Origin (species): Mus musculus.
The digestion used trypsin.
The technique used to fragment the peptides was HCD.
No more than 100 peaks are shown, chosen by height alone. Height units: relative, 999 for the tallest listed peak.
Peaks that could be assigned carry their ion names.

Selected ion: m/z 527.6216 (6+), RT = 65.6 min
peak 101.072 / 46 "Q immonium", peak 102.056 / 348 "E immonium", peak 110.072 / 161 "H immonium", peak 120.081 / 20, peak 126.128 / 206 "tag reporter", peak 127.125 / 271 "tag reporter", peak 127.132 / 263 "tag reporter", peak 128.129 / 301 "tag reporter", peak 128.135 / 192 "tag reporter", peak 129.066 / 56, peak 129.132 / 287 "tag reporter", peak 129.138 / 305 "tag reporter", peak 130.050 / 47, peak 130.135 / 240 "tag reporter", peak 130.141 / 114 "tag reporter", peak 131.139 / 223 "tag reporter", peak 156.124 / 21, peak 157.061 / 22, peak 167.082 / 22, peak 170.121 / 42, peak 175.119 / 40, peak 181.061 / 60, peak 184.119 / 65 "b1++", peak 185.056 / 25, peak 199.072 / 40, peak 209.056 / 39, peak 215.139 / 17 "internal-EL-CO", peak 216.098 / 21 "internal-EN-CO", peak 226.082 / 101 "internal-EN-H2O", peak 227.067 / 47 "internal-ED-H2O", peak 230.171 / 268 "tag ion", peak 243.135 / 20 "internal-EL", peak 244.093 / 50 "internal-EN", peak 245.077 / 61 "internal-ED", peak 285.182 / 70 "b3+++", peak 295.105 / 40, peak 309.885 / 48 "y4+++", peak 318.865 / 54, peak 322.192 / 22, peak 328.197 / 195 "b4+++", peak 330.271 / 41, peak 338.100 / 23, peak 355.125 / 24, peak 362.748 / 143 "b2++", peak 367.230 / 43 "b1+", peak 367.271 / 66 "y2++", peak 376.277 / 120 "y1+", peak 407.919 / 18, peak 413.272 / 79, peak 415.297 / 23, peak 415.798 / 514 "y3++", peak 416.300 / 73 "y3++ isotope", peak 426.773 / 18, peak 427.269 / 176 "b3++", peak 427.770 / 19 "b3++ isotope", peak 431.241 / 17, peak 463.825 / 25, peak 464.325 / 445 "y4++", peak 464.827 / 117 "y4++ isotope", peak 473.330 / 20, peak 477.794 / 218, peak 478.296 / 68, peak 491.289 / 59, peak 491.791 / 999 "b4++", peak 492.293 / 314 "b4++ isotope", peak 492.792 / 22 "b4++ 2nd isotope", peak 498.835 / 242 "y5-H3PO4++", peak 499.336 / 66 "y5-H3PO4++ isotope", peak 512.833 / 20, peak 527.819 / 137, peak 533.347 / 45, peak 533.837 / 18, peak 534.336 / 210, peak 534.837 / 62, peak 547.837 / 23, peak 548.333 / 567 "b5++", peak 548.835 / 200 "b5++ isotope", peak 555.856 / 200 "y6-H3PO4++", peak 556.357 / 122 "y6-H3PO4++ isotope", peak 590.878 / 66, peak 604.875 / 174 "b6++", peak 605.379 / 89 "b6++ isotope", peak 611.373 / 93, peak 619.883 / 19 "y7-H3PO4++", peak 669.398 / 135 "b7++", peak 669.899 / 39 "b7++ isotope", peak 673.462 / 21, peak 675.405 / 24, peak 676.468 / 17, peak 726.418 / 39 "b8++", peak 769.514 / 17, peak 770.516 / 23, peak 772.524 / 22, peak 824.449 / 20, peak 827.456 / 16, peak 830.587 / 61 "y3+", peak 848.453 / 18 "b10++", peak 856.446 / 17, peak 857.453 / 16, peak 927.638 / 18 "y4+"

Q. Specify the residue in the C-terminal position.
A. K (lysine).

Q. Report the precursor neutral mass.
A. 3159.686 Da, i.e. (m/z − 1.00728) × 6.

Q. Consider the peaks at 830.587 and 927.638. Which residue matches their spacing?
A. Taking the difference yields 97.051, in agreement with proline (P), residue mass 97.053.

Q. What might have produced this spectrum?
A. [TMT6plex]-HK[TMT6plex]EELLENEDEQNS[Phospho]PPK[TMT6plex]K[TMT6plex]
Reliability: secure

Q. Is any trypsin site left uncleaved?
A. 2, namely after K2 and K17.

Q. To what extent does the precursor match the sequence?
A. Theoretical m/z 527.6177; mass error +7.4 ppm.

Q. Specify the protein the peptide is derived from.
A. Sister chromatid cohesion protein PDS5 homolog B (Pds5b, Q4VA53), residues 1268 to 1285.